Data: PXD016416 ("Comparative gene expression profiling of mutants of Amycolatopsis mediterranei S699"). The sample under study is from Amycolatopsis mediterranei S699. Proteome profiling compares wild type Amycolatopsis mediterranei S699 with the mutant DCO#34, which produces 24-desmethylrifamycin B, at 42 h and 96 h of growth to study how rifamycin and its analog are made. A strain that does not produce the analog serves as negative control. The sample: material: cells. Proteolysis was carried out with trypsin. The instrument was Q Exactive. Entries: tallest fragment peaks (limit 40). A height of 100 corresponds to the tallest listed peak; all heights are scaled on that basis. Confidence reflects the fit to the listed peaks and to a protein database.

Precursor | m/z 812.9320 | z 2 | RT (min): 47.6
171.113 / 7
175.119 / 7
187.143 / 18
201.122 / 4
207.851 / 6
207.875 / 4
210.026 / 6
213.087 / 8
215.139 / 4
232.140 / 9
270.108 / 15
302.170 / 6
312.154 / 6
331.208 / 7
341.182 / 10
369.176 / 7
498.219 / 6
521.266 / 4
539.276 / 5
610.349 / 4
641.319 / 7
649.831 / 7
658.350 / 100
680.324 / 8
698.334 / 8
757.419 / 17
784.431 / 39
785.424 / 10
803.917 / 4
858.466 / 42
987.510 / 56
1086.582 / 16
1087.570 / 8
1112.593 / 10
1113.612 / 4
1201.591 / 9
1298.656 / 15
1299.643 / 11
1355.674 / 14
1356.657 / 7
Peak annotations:
- y1, 175.12
- y2, 232.14
- y3, 331.21
- y6, 658.35
- y7, 757.42
- y8, 858.47
- y9, 987.51
- y10, 1086.58
- y12, 1298.66
- y12²⁺, 649.83
- y13, 1355.67
- b2, 171.11
- b6, 539.28
- y6-NH3, 641.32
- b6-H2O, 521.27
- precursor-H2O²⁺, 803.92
- TV internal, 201.12
- PD internal, 213.09
- GPD internal, 270.11
- PDV internal, 312.15
- VGPD internal, 369.18
ID: LGVGPDVETVPTEVGR - confident, 99%
Modifications: none
Calculated mass: 1623.8468 Da
Share of listed intensity explained: 67%
Bond coverage: 11 of 15
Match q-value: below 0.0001
Source protein: Gfo/Idh/MocA family oxidoreductase (RAM_47635, A0A9R0PA01)
Location: 286-301
Species: Amycolatopsis mediterranei
Residues the ladder does not order: L1-G2, P5-D6, P11-E13